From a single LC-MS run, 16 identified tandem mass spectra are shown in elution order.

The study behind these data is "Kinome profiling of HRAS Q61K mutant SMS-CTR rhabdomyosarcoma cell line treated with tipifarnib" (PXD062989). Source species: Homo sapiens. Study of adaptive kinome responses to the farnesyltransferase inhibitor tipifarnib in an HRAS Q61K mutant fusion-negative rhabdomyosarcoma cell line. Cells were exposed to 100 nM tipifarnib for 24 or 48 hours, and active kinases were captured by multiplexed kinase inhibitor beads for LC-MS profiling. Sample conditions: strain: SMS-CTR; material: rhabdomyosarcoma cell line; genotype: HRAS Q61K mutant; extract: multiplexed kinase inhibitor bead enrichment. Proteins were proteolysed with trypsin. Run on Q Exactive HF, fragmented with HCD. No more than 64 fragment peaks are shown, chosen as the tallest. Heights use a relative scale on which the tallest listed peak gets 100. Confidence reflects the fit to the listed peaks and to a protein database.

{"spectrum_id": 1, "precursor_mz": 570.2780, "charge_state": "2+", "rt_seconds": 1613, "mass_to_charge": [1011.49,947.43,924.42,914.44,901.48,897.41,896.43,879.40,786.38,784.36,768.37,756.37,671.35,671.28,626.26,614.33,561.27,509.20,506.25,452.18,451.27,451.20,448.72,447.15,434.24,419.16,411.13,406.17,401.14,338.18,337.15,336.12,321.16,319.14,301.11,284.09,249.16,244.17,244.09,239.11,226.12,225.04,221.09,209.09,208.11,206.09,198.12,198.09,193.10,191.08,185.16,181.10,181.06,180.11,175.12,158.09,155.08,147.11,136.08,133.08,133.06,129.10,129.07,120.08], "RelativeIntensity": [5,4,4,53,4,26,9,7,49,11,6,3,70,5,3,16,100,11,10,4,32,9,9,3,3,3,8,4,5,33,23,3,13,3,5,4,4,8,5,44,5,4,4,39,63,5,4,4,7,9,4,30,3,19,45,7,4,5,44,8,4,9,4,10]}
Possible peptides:
1) QPQDGYLYR - 99%
Peak assignments: parent-H2O(2+) 561.27 | y5 671.35 | b2-H2O 208.11 | y7 914.44 | y6 786.38 | y1 175.12 | imm(Y) 136.08 | b2-NH3 209.09 | y2 338.18 | y3 451.27 | y7-NH3 897.41 | b3-NH3 337.15 | y4 614.33 | y2-NH3 321.16 | b7-H2O 784.36 | b5-NH3 509.20 | y8(2+) 506.25 | y7-H2O 896.43 | b4-H2O 451.20 | y7-H2O(2+) 448.72 | y1-NH3 158.09 | internal GY-CO 193.10 | y6-H2O 768.37 | internal QD 244.09 | b6-H2O 671.28 | internal QDG 301.11 | b2 226.12 | y8 1011.49 | b8-H2O 947.43 | internal GY 221.09 | b4-NH3 452.18 | a2 198.12 | internal DGY 336.12 | y3-NH3 434.24

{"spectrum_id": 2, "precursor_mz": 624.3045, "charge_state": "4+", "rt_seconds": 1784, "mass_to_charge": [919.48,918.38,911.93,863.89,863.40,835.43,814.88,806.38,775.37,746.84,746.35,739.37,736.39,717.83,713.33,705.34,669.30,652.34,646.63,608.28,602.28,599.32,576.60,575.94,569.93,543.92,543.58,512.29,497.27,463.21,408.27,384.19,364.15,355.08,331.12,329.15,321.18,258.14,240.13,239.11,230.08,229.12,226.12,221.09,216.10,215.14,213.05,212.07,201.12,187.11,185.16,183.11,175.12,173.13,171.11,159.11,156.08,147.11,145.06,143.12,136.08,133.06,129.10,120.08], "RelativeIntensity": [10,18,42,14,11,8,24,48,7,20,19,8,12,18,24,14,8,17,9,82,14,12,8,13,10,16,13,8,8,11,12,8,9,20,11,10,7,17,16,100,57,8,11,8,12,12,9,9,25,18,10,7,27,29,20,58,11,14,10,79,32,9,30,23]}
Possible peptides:
1) GLSVSIDPPHGPPGC[Carbamidomethyl]GTEHSHTVR - 99%
Peak assignments: y17(3+) 608.28 | a2 143.12 | internal SV-CO 159.11 | b17-H2O(2+) 806.38 | y17(2+) 911.93 | internal LS-CO 173.13 | y1 175.12 | internal LS 201.12 | y15(2+) 814.88 | y20(3+) 713.33 | b2 171.11 | y14(2+) isotope 746.84 | y14(2+) 746.35 | y13(2+) 717.83 | internal SV 187.11 | b3 258.14 | y15(3+) isotope 543.92 | b3-H2O 240.13 | y15(3+) 543.58 | y16(3+) 575.94 | y5 599.32 | y6 736.39 | y16(2+) 863.40 | internal HSHT 463.21 | y18(3+) 646.63 | y4 512.29 | y12(2+) 669.30 | internal ID 229.12 | internal LS-H2O 183.11 | y22(3+) 775.37

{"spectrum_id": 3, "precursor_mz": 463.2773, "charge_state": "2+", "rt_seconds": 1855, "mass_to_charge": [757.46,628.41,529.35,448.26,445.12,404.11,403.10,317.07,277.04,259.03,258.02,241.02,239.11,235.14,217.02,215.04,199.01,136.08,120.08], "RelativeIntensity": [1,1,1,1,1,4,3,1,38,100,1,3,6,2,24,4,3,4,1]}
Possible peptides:
1) APEVILGAR - 90%
Peak assignments: y7 757.46 | y6 628.41 | y5 529.35

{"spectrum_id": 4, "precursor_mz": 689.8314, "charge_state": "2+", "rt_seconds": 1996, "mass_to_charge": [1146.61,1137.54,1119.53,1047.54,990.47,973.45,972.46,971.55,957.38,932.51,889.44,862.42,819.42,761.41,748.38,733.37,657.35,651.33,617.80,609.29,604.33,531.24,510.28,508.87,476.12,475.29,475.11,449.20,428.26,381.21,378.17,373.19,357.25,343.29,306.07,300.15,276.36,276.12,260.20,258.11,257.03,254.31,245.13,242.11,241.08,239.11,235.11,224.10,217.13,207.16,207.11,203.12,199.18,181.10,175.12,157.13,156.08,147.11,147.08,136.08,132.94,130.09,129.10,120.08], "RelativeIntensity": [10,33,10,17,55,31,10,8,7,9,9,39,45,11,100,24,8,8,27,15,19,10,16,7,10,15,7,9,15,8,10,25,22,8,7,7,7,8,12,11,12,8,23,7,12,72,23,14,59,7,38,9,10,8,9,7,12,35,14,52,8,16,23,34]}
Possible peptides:
1) GSPFQEEEGSALK - 99%
Peak assignments: y9 990.47 | y8 862.42 | y1 147.11 | imm(F) 120.08 | y10 1137.54 | y9-NH3 973.45 | y11(2+) 617.80 | internal PFQ 373.19 | y7 733.37 | y1-H2O 129.10 | y6 604.33 | y1-NH3 130.09 | y5 475.29 | y11-NH3(2+) 609.29 | b3-H2O 224.10 | y2 260.20 | y9-H2O 972.46 | y10-H2O 1119.53 | b3 242.11

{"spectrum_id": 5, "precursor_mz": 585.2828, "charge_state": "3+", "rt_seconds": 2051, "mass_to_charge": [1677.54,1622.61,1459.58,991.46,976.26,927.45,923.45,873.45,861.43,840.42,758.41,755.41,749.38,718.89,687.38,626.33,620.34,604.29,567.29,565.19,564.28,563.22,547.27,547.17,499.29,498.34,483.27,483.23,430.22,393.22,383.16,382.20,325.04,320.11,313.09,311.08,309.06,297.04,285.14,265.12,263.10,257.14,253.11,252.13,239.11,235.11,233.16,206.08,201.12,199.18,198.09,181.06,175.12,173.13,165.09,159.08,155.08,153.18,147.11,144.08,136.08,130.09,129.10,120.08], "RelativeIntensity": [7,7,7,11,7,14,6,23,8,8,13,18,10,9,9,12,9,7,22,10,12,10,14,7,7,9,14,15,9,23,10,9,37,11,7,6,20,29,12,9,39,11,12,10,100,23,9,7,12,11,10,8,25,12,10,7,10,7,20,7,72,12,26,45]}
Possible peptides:
1) HFEVLHSDLEPQM[Oxidation]R - 90%
Peak assignments: imm(F) 120.08 | y1 175.12 | b8(2+) 483.23 | y4-CH4SO 483.27 | y4 547.27 | y8-CH4SO 927.45 | b5 626.33 | b2 285.14 | y8 991.46 | a2 257.14 | b6(2+) 382.20 | y7-CH4SO 840.42 | b10(2+) 604.29

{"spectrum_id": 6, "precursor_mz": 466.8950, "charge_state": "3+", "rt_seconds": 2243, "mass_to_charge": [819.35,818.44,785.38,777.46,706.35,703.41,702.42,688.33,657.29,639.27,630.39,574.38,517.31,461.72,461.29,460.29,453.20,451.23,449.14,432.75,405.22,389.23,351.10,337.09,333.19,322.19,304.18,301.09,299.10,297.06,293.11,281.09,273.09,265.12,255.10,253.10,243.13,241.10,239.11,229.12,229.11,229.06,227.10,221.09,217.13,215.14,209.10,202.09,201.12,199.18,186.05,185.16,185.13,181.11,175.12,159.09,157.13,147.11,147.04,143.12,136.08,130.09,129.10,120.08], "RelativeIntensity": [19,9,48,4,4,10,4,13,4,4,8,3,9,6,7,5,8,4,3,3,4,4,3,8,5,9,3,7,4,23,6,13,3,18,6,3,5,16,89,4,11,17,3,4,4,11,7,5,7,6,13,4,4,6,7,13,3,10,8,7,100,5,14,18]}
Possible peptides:
1) YELAHPPEEWK - 99%
Peak assignments: imm(Y) 136.08 | y6 785.38 | a2 265.12 | y1-H2O 129.10 | y5 688.33 | imm(W) 159.09 | y1 147.11 | internal LAH 322.19 | internal PPEE 453.20 | b2 293.11 | y7(2+) 461.72 | y1-NH3 130.09 | y2 333.19 | internal ELAH 451.23 | internal PPEEW 639.27

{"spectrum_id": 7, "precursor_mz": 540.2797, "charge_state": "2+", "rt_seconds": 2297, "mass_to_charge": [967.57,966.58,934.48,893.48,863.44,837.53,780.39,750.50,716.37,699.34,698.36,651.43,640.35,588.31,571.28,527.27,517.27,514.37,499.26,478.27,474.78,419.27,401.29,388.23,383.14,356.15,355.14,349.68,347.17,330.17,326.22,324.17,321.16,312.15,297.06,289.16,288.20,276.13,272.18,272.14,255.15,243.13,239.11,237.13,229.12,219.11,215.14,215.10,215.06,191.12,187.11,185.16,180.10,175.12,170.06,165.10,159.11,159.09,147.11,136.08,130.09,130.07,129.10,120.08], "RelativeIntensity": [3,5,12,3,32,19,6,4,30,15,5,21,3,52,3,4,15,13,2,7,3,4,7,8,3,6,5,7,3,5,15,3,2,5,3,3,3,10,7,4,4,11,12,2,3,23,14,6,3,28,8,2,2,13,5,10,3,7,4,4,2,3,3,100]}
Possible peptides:
1) WLSSQPSFK - 99%
Peak assignments: imm(F) 120.08 | y5-H2O 588.31 | b6 699.34 | y4 478.27 | a2 272.18 | imm(W) 159.09 | y7 780.39 | y1 147.11 | y1-H2O 129.10 | y8 893.48 | y1-NH3 130.09
Probably mixed in: LESVHIILR/2 at m/z 540.33, with y1 175.12 | b2 243.13 | y2 288.20 | b3 330.17 | y3 401.29 | y4 514.37 | y5 651.43 | y6 750.50 | y7 837.53 | y8 966.58

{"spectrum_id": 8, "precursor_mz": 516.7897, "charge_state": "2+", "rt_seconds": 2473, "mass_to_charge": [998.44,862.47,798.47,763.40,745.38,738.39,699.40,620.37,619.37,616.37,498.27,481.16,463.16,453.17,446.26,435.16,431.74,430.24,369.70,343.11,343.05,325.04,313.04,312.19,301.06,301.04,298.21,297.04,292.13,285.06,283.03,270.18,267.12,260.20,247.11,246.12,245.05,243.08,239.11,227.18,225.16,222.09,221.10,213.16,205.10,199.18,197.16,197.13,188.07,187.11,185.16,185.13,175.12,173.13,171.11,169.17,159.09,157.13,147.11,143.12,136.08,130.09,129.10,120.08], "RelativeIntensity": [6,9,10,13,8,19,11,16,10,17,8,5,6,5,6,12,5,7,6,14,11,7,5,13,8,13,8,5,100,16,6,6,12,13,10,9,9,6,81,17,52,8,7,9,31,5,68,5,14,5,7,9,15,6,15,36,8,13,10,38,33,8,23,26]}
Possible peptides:
1) GLVM[Oxidation]VAGELK - 90%
Peak assignments: a2 143.12 | y1-H2O 129.10 | y6 616.37 | b2 171.11 | y2 260.20 | y7 763.40 | y7-CH4SO 699.40 | y1 147.11 | y8-CH4SO 798.47 | y8 862.47 | b5-H2O 498.27 | y1-NH3 130.09 | b3 270.18 | y4 446.26 | y8(2+) 431.74

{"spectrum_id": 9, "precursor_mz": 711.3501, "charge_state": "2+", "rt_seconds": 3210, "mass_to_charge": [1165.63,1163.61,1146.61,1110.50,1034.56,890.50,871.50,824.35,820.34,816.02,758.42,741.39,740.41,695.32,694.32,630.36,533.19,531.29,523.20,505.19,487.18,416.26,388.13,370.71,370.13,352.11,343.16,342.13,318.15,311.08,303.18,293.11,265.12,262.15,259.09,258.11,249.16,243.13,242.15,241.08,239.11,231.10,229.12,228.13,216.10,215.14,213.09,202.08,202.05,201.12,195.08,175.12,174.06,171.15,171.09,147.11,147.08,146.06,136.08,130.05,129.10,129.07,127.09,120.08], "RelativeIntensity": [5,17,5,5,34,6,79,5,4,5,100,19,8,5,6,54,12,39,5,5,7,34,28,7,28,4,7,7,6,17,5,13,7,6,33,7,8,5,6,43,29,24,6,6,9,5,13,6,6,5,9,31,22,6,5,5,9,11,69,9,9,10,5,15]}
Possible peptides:
1) EEEYLQVDLQR - 99%
Peak assignments: y6 758.42 | y7 871.50 | imm(Y) 136.08 | y5 630.36 | b2-H2O 241.08 | y4 531.29 | y8 1034.56 | y3 416.26 | b2 259.09 | y1 175.12 | b3-H2O 370.13 | b3 388.13 | a2 231.10 | y6-NH3 741.39 | y9 1163.61 | internal EY 293.11 | b4-H2O 533.19 | y6-H2O 740.41 | internal EY-CO 265.12 | y6-H2O(2+) 370.71 | internal QVD 343.16 | internal LQ 242.15 | internal DL 229.12 | internal QV 228.13 | internal DL-CO 201.12 | y2 303.18

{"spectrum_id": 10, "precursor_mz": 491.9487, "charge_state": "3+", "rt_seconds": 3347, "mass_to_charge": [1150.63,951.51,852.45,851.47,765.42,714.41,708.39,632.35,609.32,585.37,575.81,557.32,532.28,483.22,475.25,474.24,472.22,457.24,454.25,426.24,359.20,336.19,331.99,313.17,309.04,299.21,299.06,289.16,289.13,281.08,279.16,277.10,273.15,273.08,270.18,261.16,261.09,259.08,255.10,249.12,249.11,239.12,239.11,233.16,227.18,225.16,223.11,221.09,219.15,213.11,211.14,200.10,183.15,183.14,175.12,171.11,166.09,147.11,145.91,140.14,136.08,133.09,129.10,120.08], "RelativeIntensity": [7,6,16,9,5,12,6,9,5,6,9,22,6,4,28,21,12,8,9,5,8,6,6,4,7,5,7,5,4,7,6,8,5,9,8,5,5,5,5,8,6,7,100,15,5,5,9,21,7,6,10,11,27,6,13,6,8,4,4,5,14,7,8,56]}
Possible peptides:
1) LPLAQVSAHPWVR - 99%
Peak assignments: a2 183.15 | y4 557.32 | y7 852.45 | y1 175.12 | b2 211.14 | y11(2+) 632.35 | y10(2+) 575.81 | y12(3+) 454.25 | y8 951.51 | y4(2+) 279.16 | y6 765.42
Probably mixed in: FLTTYHELIPSR/3 at m/z 492.93, with b2 261.16 | y3 359.20 | y5 585.37 | y6 714.41 | y7 851.47

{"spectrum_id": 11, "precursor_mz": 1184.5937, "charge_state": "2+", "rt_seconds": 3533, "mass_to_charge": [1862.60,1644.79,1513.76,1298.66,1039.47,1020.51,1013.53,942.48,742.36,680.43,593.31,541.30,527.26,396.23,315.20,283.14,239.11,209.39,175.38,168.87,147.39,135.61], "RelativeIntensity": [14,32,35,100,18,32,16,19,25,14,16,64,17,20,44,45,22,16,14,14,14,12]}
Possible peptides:
1) LSQPGQLMSQPSTASNSLPEPAK - 90%
Peak assignments: y13 1298.66 | y5 541.30 | internal QPG 283.14 | y3 315.20 | b15 1513.76 | y16 1644.79 | y20(2+) 1020.51 | internal PGQL 396.23 | b9 942.48 | internal PGQLM 527.26 | y10 1013.53 | b6-H2O 593.31

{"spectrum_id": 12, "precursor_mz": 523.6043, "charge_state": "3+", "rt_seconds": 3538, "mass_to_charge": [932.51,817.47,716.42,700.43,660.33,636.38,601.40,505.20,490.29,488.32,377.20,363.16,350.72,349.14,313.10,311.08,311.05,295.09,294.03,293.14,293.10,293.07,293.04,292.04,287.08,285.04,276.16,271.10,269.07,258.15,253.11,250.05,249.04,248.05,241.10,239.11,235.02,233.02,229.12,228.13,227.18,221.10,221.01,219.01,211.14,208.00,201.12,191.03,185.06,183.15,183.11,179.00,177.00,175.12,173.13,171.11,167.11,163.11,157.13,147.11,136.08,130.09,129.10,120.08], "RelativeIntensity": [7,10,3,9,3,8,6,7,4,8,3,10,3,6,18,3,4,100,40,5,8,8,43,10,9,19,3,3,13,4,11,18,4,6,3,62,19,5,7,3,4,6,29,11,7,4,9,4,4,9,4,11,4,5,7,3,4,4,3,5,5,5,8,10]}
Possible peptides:
1) DDM[Oxidation]IHQLPLLTEK - 90%
Peak assignments: y6 700.43 | y1-H2O 129.10 | y1-NH3 130.09 | y1 147.11 | y4 490.29 | y2-H2O 258.15 | y2 276.16 | y3 377.20 | y6(2+) 350.72
Probably mixed in: LDTDISLIR/2 at m/z 523.30, with y1 175.12 | b2 229.12 | y4 488.32 | y5 601.40 | y7 817.47 | y8 932.51

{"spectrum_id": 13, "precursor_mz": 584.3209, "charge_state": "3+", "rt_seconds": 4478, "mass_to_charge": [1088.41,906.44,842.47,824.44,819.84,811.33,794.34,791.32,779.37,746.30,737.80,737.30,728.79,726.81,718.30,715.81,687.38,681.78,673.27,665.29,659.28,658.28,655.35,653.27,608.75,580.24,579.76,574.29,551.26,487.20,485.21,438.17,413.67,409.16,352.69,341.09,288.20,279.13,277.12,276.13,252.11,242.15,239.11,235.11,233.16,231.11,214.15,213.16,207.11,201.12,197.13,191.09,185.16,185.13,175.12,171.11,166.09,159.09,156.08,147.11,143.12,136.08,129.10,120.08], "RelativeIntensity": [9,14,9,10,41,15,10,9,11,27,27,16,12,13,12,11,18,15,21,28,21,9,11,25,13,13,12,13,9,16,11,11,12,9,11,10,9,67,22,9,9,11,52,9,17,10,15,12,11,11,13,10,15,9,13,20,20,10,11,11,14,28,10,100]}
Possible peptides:
1) QLISSLADVHIEVGNR - 90%
Peak assignments: y5-NH3(2+) 279.13 | y6 687.38 | a2 214.15 | y5 574.29 | y1 175.12 | y12(2+) 655.35 | b2 242.15 | y7 824.44

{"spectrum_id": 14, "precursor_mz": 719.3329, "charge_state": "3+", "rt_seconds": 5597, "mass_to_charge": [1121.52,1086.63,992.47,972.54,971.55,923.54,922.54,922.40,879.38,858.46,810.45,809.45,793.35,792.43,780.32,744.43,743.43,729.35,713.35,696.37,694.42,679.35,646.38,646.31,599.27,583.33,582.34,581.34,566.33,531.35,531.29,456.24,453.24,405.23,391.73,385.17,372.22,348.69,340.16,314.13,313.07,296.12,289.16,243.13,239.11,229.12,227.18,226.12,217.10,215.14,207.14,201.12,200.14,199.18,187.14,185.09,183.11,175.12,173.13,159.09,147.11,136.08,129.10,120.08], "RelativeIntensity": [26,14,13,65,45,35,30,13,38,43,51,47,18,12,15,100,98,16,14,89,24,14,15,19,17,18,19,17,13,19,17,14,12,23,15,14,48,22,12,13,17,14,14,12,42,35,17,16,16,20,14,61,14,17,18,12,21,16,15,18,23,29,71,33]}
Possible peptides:
1) DPTVHDDVLELEM[Oxidation]DELNR - 90%
Peak assignments: b8 879.38 | b10 1121.52 | y5 646.31 | y6 793.35 | y4 531.29 | y1 175.12 | y6-CH4SO 729.35 | b7 780.32 | y2 289.16 | b3-H2O 296.12 | b9 992.47 | y7 922.40 | b3 314.13 | a2 185.09

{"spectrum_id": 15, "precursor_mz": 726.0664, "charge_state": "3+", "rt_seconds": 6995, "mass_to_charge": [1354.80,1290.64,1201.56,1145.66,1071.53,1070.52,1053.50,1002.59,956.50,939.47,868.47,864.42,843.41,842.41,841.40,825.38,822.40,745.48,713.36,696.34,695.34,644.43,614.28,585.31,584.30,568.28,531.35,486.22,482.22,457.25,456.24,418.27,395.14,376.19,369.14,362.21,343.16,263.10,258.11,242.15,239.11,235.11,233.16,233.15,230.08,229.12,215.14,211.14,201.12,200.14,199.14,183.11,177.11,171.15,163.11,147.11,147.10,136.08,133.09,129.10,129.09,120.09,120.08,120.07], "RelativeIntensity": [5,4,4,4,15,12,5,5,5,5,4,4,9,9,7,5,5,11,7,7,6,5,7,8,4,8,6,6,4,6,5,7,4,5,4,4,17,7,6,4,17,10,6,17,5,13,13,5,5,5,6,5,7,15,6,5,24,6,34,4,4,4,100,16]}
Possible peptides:
1) VVSSQSSFPLAAEQTIISALK - 90%
Peak assignments: imm(F) 120.08 | a2 171.15 | y7 745.48 | y4 418.27 | b2 199.14 | y5 531.35 | y4-NH3(2+) 201.12 | y6 644.43 | y9 1002.59 | y13 1354.80 | b8 822.40 | y1 147.11 | y1-H2O 129.10

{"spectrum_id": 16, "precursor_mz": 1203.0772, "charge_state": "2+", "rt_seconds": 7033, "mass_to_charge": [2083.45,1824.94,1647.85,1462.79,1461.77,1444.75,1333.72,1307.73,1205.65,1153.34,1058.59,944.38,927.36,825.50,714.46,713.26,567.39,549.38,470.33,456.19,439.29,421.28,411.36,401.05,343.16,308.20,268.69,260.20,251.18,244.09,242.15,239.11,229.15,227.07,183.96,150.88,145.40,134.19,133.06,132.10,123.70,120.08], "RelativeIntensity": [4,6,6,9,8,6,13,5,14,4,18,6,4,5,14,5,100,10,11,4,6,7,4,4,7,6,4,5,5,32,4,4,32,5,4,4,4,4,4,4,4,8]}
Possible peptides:
1) DQVGEDNWQQFSEQFPPLLK - 99%
Peak assignments: y5 567.39 | b2 244.09 | y9 1058.59 | y6 714.46 | y10 1205.65 | y11 1333.72 | y4 470.33 | y12 1461.77 | imm(F) 120.08 | internal PPLL 421.28 | b3 343.16 | y12-NH3 1444.75 | y13 1647.85 | internal PPL 308.20 | b8 944.38 | y2 260.20 | b2-NH3 227.07